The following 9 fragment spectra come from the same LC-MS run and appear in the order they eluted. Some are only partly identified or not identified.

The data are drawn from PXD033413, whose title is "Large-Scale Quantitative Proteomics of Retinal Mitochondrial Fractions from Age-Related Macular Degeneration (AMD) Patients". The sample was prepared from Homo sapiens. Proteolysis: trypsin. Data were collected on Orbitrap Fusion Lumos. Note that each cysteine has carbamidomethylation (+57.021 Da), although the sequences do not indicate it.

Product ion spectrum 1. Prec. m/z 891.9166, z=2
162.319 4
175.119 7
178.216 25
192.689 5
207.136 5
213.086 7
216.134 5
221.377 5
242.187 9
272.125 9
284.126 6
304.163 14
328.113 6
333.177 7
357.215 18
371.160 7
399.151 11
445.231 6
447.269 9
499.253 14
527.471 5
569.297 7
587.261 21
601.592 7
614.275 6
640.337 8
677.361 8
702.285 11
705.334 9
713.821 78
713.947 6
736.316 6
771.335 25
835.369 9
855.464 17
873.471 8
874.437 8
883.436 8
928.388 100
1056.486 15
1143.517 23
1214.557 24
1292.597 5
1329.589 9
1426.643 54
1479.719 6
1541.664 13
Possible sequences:
* IKDPDASKPEDWD[-18.0106]ER: 85%
* something unlisted: 15%
Mass error: -1.9 ppm
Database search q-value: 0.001
Marked peaks:
928.388	y7
713.821	y12^2+
1426.643	y12
771.335	y13^2+
1214.557	y10
1143.517	y9
587.261	y4
357.215	b3
855.464	b8
1056.486	y8
304.163	y2
499.253	internal PDASK
1541.664	y13
702.285	y5
1329.589	y11
242.187	b2
640.337	b6
371.160	internal PDAS
569.297	b5
175.119	y1
284.126	internal PDA
216.134	internal SK

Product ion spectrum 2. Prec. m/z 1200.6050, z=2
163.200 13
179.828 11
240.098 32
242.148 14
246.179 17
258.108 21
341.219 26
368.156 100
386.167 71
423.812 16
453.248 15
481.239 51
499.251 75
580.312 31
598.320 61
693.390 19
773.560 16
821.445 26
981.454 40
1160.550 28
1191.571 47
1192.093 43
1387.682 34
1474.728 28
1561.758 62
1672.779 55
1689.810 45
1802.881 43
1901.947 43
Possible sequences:
* EQQIVIQSSGGLSKD[-18.0106]DIENMVK: 15%
* EQQIVIQSSGGLSKDD[-18.0106]IENMVK: 15%
* something unlisted: 70%
Marked peaks, taking the likeliest candidate:
368.156	b3-H2O
499.251	b4
386.167	b3
1561.758	y15
598.320	b5
1672.779	y16-NH3
481.239	b4-H2O
1689.810	y16
1192.093	precursor-NH3^2+
1901.947	y18
1802.881	y17
1387.682	y13
240.098	b2-H2O
580.312	b5-H2O
1474.728	y14
1160.550	y10
821.445	b7-H2O
341.219	internal QIV
258.108	b2
693.390	b6-H2O
246.179	y2
242.148	internal QI

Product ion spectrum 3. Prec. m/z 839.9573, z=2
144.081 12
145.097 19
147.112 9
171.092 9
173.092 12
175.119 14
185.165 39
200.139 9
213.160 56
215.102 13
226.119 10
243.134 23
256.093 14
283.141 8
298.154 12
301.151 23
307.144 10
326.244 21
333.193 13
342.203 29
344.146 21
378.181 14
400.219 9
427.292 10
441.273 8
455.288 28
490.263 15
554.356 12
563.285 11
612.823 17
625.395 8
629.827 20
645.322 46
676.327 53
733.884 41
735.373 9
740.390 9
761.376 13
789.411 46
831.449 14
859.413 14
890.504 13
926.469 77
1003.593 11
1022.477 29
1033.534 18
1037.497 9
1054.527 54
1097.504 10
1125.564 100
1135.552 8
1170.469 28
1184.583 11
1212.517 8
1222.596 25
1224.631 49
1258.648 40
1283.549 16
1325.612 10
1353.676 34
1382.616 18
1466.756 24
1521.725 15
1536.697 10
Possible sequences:
* LVLEVAQHLGES[+27.9949]TVR: 60%
* LVLEVAQHLGEST[+27.9949]VR: 25%
Marked peaks, taking the likeliest candidate:
1125.564	y10
926.469	y8
213.160	b2
1054.527	y9
676.327	y6
1224.631	y11
789.411	y7
733.884	y13^2+
185.165	a2
1353.676	y12
342.203	internal VLE
455.288	b4
1466.756	y13
243.134	internal LE
326.244	b3
612.823	y11^2+
490.263	y4
175.119	y1
831.449	precursor-NH3^2+
890.504	b8
554.356	b5
1003.593	b9
563.285	y10^2+
427.292	a4
1037.497	y9-NH3
441.273	internal VLEV
625.395	b6

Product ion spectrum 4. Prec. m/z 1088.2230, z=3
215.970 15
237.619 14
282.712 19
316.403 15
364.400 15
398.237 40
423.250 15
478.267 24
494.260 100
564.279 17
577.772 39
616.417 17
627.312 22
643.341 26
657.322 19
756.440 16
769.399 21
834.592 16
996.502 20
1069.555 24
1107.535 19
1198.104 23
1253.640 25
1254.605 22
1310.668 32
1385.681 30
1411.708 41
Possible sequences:
* FEEPRPGFHGVLGINSITGKEEPLYPSYK as its M+1 isotope: 90%
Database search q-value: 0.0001
Marked peaks:
494.260	y4
1411.708	y12
398.237	internal LGIN
577.772	b10^2+
1310.668	y11
1253.640	y10
1198.104	b22^2+
627.312	b11^2+
996.502	y8
1107.535	y9-H2O
657.322	y5

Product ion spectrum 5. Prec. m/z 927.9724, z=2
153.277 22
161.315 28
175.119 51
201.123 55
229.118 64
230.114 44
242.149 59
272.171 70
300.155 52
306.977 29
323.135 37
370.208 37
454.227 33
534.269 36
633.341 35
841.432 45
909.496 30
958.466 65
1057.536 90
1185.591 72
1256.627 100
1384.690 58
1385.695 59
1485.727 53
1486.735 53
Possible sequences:
* LQQTQAQVD[-18.0106]EVVDIMR: 75%
* LQQTQAQVDE[-18.0106]VVDIMR: 10%
Marked peaks, taking the likeliest candidate:
1256.627	y11
1057.536	y9
1185.591	y10
958.466	y8
229.118	internal EV
242.149	b2
1385.695	y12 13C
1384.690	y12
201.123	internal EV-CO
1486.735	y13 13C
1485.727	y13
175.119	y1
230.114	internal QT
370.208	b3
534.269	y4
633.341	y5
454.227	b4-NH3

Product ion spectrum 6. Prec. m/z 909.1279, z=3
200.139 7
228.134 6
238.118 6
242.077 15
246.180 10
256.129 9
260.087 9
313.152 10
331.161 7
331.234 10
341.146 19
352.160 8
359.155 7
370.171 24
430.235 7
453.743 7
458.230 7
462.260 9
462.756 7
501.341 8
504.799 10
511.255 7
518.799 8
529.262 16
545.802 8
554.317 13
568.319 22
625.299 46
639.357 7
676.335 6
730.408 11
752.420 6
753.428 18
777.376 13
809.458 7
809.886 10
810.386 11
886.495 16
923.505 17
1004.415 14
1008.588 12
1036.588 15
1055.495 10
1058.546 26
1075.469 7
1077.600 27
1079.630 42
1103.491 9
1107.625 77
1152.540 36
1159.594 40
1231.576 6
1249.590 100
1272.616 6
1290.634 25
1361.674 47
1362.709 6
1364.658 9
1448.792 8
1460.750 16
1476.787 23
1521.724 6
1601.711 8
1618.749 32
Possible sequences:
* RKPADLQNLAPGTNPPFMTFD[-18.0106]GEVK: 75%
* RKPADLQNLAPGTNPPFMTFDGE[-18.0106]VK: 10%
* something unlisted: 15%
Marked peaks, taking the likeliest candidate:
1249.590	y11
1107.625	b10
625.299	y11^2+
1079.630	a10
1152.540	y10
1618.749	y15
370.171	internal PGTN
1476.787	b14
568.319	b5
923.505	b8
529.262	y5
1036.588	b9
777.376	y7
554.317	b10^2+
1008.588	a9
810.386	y15^2+ 13C
246.180	y2
313.152	internal TNP
809.886	y15^2+
1055.495	y9
462.260	b8^2+
256.129	y5-H2O^2+
1601.711	y15-NH3
1448.792	a14
545.802	b10-NH3^2+
518.799	b9^2+
511.255	y5-H2O
200.139	internal NL-CO
809.458	b7
453.743	b8-NH3^2+
1231.576	y11-H2O
228.134	internal NL
676.335	y6

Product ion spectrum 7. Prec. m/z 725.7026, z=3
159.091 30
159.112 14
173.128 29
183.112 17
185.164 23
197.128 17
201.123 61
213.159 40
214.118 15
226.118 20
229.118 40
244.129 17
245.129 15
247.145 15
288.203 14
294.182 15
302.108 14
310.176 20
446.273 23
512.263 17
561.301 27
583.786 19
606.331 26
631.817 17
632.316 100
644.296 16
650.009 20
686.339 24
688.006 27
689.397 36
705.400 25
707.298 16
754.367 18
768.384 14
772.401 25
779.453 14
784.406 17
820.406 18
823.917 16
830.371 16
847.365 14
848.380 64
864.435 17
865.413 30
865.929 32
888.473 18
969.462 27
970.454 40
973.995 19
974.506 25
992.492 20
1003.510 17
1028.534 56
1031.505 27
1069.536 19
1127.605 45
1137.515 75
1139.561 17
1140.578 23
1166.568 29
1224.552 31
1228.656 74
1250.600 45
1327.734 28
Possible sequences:
* IDGDKDGFVTVD[-18.0106]ELKDWIK: 75%
* IDGDKDGFVTVDE[-18.0106]LKDWIK: 10%
Marked peaks, taking the likeliest candidate:
1228.656	y10
848.380	b8
201.123	a2
1028.534	y8
1127.605	y9
229.118	b2
689.397	y5
865.413	b16^2+
159.091	immonium W
1327.734	y11
1031.505	y18^2+
561.301	y4
688.006	y18^3+
446.273	y3
973.995	y17^2+
830.371	b8-H2O
644.296	b6
823.917	y14^2+

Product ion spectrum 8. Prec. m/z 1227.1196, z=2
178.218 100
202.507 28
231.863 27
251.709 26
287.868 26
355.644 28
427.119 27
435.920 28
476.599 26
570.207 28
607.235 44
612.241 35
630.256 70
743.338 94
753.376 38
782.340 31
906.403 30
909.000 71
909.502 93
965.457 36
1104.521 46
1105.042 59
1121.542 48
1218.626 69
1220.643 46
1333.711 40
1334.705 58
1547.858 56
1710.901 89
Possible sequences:
* DEFTHLYTLIVRPDNTYEVK: 90%
Mass error: -1.1 ppm
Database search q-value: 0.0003
Marked peaks:
743.338	b6
1710.901	y14
630.256	b5
1218.626	precursor-NH3^2+
1334.705	y11 13C
1547.858	y13
1121.542	y9
1220.643	y10
1104.521	b18^2+
1333.711	y11
753.376	y6
965.457	y8
612.241	b5-H2O
906.403	b7

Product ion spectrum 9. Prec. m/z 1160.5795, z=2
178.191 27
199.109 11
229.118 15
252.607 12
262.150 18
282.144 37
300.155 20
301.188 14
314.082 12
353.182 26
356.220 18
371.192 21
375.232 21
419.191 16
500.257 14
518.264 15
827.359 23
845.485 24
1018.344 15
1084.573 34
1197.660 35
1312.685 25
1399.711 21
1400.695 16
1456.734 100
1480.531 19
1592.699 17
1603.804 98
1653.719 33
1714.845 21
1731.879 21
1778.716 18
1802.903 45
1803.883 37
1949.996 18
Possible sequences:
* EVAAFAQFGSDLD[-18.0106]AATQQLLSR: 85%
* something unlisted: 15%
Mass error: -2.2 ppm
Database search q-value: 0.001
Marked peaks:
1456.734	y14
1603.804	y15
1802.903	y17
282.144	b3-H2O
1197.660	y11
1084.573	y10
353.182	b4-H2O
1312.685	y12
845.485	y7
1714.845	y16-NH3
371.192	b4
1399.711	y13
1731.879	y16
375.232	y3
300.155	b3
262.150	y2
518.264	b5
229.118	b2
500.257	b5-H2O